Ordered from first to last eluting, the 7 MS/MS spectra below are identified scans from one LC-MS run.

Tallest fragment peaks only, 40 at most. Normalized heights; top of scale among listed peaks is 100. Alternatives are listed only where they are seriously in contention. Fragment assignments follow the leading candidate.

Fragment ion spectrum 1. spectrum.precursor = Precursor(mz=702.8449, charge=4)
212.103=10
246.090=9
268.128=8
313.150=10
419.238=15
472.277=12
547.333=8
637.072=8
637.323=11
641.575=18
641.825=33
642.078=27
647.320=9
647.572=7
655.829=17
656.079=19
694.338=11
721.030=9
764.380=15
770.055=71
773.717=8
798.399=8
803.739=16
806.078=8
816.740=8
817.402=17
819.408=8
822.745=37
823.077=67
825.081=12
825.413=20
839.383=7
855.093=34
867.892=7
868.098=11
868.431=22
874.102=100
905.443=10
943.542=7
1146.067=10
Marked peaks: {"419.24": "y3", "547.33": "y4", "943.54": "y8", "472.28": "y8++", "825.41": "y13++", "770.06": "y20+++", "803.74": "y21+++", "822.75": "y22+++", "855.09": "y23+++", "641.58": "y23++++", "874.10": "y24+++", "655.83": "y24++++", "246.09": "b3", "1146.07": "y20-NH3++", "212.10": "internal-PN", "313.15": "internal-GPGT", "641.83": "y23++++ 13C", "642.08": "y23++++ 13C2", "656.08": "y24++++ 13C", "823.08": "y22+++ 13C"}
Peptide: GMGPGTPAGYGRGREEYEGPNKKPRF (confidence 0.90)
PTMs: none
Formula: C122H186N38O37S
Monoisotopic mass: 2807.3562 Da
Intensity explained: 73%
Protein match: Splicing factor, proline- and glutamine-rich (SFPQ, P23246)
Protein's organism: Homo sapiens

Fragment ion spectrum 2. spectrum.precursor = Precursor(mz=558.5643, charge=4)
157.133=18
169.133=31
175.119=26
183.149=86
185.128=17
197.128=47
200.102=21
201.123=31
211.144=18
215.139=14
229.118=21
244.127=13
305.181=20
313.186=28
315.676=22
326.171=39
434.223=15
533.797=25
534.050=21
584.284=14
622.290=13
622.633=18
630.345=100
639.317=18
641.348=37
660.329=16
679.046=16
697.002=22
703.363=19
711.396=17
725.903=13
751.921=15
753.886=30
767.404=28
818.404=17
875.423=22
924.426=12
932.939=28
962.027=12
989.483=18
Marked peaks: {"305.18": "y3", "434.22": "y4", "630.35": "y6", "315.68": "y6++", "767.40": "y7", "725.90": "y13++", "641.35": "y17+++", "679.05": "y18+++", "711.40": "y19+++", "533.80": "y19++++", "197.13": "b2", "201.12": "y2-NH3", "169.13": "a2", "326.17": "internal-PID", "534.05": "y19++++ 13C"}
Peptide: VPIDIDKTKVQNIHPVESAK (confidence 0.90)
PTMs: none
Formula: C99H167N27O31
Monoisotopic mass: 2230.2321 Da
Intensity explained: 46%
Protein match: Nucleobindin-2 (NUCB2, P80303)
Protein's organism: Homo sapiens

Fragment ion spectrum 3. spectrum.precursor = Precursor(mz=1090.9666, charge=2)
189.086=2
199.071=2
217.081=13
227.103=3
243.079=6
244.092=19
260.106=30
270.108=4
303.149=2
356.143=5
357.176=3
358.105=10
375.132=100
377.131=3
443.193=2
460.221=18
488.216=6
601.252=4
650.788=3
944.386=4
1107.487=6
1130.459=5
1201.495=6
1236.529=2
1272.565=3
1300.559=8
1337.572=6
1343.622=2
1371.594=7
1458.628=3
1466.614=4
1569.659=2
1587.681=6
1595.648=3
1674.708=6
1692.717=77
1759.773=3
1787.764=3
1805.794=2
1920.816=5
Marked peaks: {"1107.49": "y11", "1236.53": "y12", "1337.57": "y13", "1466.61": "y14", "1595.65": "y15", "1692.72": "y16", "1805.79": "y17", "1920.82": "y18", "260.11": "b2", "375.13": "b3", "488.22": "b4", "944.39": "b8", "1787.76": "b16", "217.08": "y2-H2O", "1674.71": "y16-H2O", "243.08": "b2-NH3", "358.11": "b3-NH3", "460.22": "a4", "1759.77": "a16", "227.10": "internal-PE", "244.09": "internal-QD", "356.14": "internal-PEE", "357.18": "internal-QDI"}
Peptide: MQDIPEETESRDGEAVASES via the M+1 peak (confidence 0.90)
PTMs: none
Formula: C86H138N24O40S
Monoisotopic mass: 2178.9223 Da
Intensity explained: 84%
Protein match: Rho guanine nucleotide exchange factor 2 (ARHGEF2, Q92974)
Protein's organism: Homo sapiens

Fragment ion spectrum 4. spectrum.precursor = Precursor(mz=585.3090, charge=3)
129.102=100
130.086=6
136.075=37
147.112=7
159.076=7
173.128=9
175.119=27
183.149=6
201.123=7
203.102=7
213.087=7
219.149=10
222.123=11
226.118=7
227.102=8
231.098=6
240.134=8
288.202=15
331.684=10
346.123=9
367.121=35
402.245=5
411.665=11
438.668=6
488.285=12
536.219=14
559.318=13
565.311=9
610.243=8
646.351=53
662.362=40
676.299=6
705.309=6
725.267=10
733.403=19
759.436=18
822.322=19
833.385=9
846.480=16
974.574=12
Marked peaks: {"175.12": "y1", "288.20": "y2", "402.25": "y3", "565.31": "y4", "662.36": "y5", "331.68": "y5++", "733.40": "y6", "846.48": "y7", "974.57": "y8", "227.10": "b2-H2O", "346.12": "internal-TED", "136.08": "imm. Y"}
Peptide: (ac)-TTEDYKKLAPYNIR (confidence 0.99)
PTMs: acetylation on the N-terminus
Formula: C79H124N20O25
Monoisotopic mass: 1752.9046 Da
Intensity explained: 33%
Protein match: Zinc finger protein 185 (ZNF185, O15231)
Protein's organism: Homo sapiens

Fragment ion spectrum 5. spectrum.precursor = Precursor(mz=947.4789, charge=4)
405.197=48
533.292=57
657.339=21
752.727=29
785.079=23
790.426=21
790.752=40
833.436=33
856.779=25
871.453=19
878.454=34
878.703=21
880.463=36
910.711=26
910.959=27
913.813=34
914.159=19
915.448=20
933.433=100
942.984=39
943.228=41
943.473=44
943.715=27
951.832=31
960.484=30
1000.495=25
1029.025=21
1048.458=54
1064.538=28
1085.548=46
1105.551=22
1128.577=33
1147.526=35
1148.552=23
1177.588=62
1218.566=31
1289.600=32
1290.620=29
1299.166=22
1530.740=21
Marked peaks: {"405.20": "y3", "533.29": "y4", "933.43": "y8", "1048.46": "y9", "1147.53": "y10", "1218.57": "y11", "1289.60": "y12", "1530.74": "y14", "960.48": "b16++", "1029.03": "b17++", "1064.54": "b18++", "1128.58": "b19++", "752.73": "b19+++", "790.43": "b20+++", "856.78": "b22+++", "880.46": "b23+++", "951.83": "b25+++", "942.98": "prec-NH3++++", "943.23": "prec-NH3++++ 13C", "943.47": "prec-NH3++++ 13C2"}
Peptide: KQSEGLTKEYDRLLEEHAKLQAAVDGPMDKKEE via the M+1 peak (confidence 0.90)
PTMs: none
Formula: C162H265N45O57S
Monoisotopic mass: 3784.8942 Da
Intensity explained: 57%
Protein match: B-cell receptor-associated protein 31 (BCAP31, P51572)
Protein's organism: Homo sapiens

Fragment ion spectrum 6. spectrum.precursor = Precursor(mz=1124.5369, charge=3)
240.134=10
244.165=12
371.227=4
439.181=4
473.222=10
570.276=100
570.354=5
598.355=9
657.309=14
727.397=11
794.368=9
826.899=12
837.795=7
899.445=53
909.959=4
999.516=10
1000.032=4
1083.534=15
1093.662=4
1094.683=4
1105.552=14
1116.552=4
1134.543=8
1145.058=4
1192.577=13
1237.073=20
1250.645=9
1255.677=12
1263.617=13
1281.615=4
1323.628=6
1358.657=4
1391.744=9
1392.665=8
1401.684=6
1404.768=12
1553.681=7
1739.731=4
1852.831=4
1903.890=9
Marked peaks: {"473.22": "y4", "570.28": "y5", "657.31": "y6", "794.37": "y7", "1105.55": "y10", "1192.58": "y11", "1263.62": "y12", "1391.74": "y13", "909.96": "y17++", "1145.06": "y21++", "1237.07": "y23++", "371.23": "b3", "598.36": "b6", "727.40": "b7", "899.45": "b9", "1083.53": "b11", "1553.68": "b15", "1739.73": "b17", "1852.83": "b18", "1401.68": "b27++", "240.13": "b2-H2O", "1392.67": "b27-H2O++", "439.18": "internal-PPDE"}
Peptide: KELGGLEGDPSPEEDEGIQKASPLTHSPPDEL (confidence 0.99)
PTMs: none
Formula: C144H227N37O56
Monoisotopic mass: 3370.6052 Da
Intensity explained: 73%
Protein match: Protein canopy homolog 3 (CNPY3, Q9BT09)
Protein's organism: Homo sapiens

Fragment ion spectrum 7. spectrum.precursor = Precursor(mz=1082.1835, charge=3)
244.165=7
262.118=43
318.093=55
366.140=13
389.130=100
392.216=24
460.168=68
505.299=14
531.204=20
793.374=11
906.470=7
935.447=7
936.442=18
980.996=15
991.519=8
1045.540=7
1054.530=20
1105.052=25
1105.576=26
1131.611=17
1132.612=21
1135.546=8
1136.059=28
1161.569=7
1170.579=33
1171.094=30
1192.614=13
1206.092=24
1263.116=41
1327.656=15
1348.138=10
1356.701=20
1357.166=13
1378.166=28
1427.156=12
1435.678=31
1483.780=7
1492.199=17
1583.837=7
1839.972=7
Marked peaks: {"981.00": "y18++", "1054.53": "y19++", "1105.05": "y20++", "1170.58": "y21++", "1206.09": "y22++", "1263.12": "y23++", "1378.17": "y25++", "1435.68": "y26++", "262.12": "b2", "1492.20": "b27++", "1045.54": "y19-H2O++", "1161.57": "y21-H2O++", "1427.16": "y26-NH3++", "460.17": "internal-DTEN"}
Peptide: FNLDTENAMTFQENARGFGQSVVQLQGSR (confidence 0.90)
PTMs: none
Formula: C138H214N42O47S
Monoisotopic mass: 3243.5367 Da
Intensity explained: 42%
Protein match: Integrin alpha-M (ITGAM, P11215)
Protein's organism: Homo sapiens

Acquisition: Species sampled: Homo sapiens. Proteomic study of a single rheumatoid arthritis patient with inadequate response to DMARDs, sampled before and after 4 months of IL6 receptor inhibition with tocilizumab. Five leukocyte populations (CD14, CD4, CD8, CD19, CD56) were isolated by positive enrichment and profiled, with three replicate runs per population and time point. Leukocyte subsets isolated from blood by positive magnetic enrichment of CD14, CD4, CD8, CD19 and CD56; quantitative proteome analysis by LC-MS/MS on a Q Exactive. Precursor fragmentation: HCD.